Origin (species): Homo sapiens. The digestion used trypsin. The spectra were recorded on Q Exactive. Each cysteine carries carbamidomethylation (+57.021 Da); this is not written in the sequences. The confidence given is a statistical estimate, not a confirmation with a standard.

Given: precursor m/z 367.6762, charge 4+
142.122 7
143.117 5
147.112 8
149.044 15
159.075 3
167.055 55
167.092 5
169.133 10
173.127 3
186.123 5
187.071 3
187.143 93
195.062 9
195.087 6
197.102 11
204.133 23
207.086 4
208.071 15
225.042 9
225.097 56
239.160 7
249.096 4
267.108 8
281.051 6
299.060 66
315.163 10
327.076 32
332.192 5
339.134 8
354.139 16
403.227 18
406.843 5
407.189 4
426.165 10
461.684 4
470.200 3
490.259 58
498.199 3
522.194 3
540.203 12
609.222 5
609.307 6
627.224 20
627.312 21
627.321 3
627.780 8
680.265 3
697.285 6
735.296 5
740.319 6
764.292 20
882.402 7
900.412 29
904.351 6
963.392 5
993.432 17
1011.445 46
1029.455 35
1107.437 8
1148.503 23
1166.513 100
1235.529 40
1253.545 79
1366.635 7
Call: TISHESGEHSAQGK, 99%
Modifications: none | Formula: C59H94N20O24 | Calculated monoisotopic mass: 1466.6750 Da | Error: +0.5 ppm | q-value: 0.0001 | Protein match: Endomucin (EMCN, Q9ULC0) | Location: 245-258 | Precursor neutral mass: 1466.676 Da | Residues the ladder does not order: G7-E8
Matched peaks: 147.112 (y1), 159.075 (int. SA), 186.123 (y2-H2O), 187.071 (int. GE), 187.143 (a2), 197.102 (int. SH-CO), 204.133 (y2), 207.086 (int. SH-H2O), 225.097 (int. SH), 249.096 (int. HE-H2O), 267.108 (int. HE), 315.163 (y3-NH3), 332.192 (y3), 354.139 (int. SHE), 403.227 (y4), 407.189 (y8++), 490.259 (y5), 609.307 (y6-H2O), 627.321 (y6), 882.402 (y9-H2O), 900.412 (y9), 1011.445 (y10-H2O), 1029.455 (y10), 1148.503 (y11-H2O), 1166.513 (y11), 1235.529 (y12-H2O), 1253.545 (y12), 1366.635 (y13)